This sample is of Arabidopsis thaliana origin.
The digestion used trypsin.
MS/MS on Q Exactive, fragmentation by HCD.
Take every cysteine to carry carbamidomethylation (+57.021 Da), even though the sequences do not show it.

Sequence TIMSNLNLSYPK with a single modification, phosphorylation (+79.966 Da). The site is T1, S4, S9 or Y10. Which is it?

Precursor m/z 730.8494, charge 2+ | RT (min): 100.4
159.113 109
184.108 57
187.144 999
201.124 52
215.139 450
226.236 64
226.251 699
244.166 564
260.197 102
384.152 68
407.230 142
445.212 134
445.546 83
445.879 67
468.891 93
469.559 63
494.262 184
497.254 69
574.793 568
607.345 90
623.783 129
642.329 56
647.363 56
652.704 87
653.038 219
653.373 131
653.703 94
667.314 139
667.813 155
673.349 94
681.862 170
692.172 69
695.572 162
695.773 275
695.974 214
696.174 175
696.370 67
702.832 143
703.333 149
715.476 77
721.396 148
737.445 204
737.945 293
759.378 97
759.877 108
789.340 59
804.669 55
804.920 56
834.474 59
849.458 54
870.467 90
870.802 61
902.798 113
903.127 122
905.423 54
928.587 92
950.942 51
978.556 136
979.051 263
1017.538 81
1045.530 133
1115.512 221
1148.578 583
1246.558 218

S4 carries the modification: TIMS(+79.97)NLNLSYPK. It is S4, and not T1, that fits b2 at 215.139, y9 at 1115.512 and y10 at 1246.558. The observation of y4 at 494.262, y5 at 607.345 and y6 at 721.396 is consistent with S4 and inconsistent with S9. The modification must be on S4, not on Y10, to fit y3 at 407.230, y4 at 494.262 and y6 at 721.396.

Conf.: very strong
Peak labels: {"244.166": "y2", "407.230": "y3", "494.262": "y4", "607.345": "y5", "721.396": "y6", "834.474": "y7", "1115.512": "y9", "1246.558": "y10", "623.783": "y10++", "215.139": "b2", "1017.538": "y9-H3PO4", "1148.578": "y10-H3PO4", "574.793": "y10-H3PO4++", "642.329": "b6-H3PO4", "187.144": "a2", "681.862": "prec-H3PO4++", "201.124": "internal LS"}